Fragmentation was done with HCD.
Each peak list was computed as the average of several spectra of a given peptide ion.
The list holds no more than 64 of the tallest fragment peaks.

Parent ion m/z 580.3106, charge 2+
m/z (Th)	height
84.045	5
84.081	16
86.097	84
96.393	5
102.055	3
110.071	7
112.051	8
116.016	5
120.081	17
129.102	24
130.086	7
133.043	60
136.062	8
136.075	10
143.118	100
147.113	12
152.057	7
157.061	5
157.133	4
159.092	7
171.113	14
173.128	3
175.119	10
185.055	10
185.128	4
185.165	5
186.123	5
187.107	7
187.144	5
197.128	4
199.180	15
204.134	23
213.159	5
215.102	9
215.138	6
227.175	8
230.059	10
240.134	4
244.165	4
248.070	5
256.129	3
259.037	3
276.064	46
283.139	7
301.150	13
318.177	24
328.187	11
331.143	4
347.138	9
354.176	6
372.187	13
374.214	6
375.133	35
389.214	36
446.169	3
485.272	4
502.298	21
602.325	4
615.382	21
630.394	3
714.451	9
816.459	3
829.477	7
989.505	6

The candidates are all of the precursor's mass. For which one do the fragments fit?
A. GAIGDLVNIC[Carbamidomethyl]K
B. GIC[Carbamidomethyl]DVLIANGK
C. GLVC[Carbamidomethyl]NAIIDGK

B - GIC[Carbamidomethyl]DVLIANGK. Ion types: b and y; matched: 1 for A, 12 for B and 4 for C.

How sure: 99%
Peak identities:
147.113 → y(1)
204.134 → y(2)
318.177 → y(3)
389.214 → y(4)
502.298 → y(5)
615.382 → y(6)
714.451 → y(7)
829.477 → y(8)
989.505 → y(9)
171.113 → b(2)
331.143 → b(3)
446.169 → b(4)
129.102 → y(1)-H2O
130.086 → y(1)-NH3
186.123 → y(2)-H2O
187.107 → y(2)-NH3
301.150 → y(3)-NH3
372.187 → y(4)-NH3
485.272 → y(5)-NH3
143.118 → a(2)
157.133 → int IA-CO
185.128 → int IA
185.165 → int VL-CO
199.180 → int LI-CO
213.159 → int VL
215.102 → int DV
227.175 → int LI
248.070 → int C[Carbamidomethyl]D-CO
276.064 → int C[Carbamidomethyl]D
328.187 → int DVL
375.133 → int C[Carbamidomethyl]DV
84.081 → imm(K-NH3)
86.097 → imm(L/I)
133.043 → imm(C(cam))